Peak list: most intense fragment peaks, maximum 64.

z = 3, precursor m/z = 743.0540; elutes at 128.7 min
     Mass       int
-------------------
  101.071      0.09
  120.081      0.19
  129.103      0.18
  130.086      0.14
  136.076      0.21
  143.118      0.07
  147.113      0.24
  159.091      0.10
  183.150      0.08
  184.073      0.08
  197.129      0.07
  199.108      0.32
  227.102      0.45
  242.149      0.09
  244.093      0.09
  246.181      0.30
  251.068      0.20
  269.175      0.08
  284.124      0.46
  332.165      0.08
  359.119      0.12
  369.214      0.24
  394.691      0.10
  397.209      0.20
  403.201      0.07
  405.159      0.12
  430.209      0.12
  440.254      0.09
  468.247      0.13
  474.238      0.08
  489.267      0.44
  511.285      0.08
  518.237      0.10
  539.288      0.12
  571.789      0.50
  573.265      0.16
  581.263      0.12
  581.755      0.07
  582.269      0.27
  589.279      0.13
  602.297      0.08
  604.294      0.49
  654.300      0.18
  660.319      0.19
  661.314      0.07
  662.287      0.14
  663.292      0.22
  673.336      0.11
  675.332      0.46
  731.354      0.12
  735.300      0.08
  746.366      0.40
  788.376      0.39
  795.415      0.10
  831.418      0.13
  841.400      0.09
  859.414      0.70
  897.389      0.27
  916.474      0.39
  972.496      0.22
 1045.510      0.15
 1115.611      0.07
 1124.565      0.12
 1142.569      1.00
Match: WAM(+15.99)LAAAGAIIPEGLAAN(+0.98)GADVK
Confidence in the match: 80%
Also possible: W(+15.99)AMLAAAGAIIPEGLAAN(+0.98)GADVK (prob. 15%)
These differ only in where the modification sits.
From protein: Chlorophyll a-b binding protein, chloroplastic (D9Q98_000506, A0A9D4TYD8)
Residues: 112-134
Organism: Chlorella vulgaris
Neutral mass: 2226.140 Da
Fragment assignments, assuming the first: 129.103: y1-H2O | 130.086: y1-NH3 | 147.113: y1 | 159.091: W immonium | 199.108: internal PE-CO | 227.102: internal PE | 242.149: internal GAI | 244.093: internal AN(+0.98)G | 246.181: y2 | 284.124: internal PEG | 332.165: internal AM(+15.99)L | 359.119: internal N(+0.98)GAD | 397.209: internal IPEG | 403.201: internal AM(+15.99)LA | 405.159: b3 | 468.247: internal PEGLA | 489.267: y5 | 571.789: y12^2 | 589.279: b5 | 604.294: y6 | 660.319: b6 | 675.332: y7 | 731.354: b7 | 746.366: y8 | 788.376: b8 | 795.415: b9-CH4SO | 831.418: a9 | 841.400: b9-H2O | 859.414: b9 | 916.474: y10 | 972.496: b10 | 1045.510: y11 | 1124.565: y12-H2O | 1142.569: y12

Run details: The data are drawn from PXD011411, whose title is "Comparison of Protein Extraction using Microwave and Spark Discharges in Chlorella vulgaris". The sample material stems from Chlorella vulgaris. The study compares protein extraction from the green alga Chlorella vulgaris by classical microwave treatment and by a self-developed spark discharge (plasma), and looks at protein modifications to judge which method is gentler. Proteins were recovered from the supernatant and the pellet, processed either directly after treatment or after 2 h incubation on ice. Experimental condition: material: whole cells; treatment: spark discharge; extract: pellet; time: directly processed. Protease used: trypsin. Mass spectrometer: Q Exactive. Fragmentation method: HCD.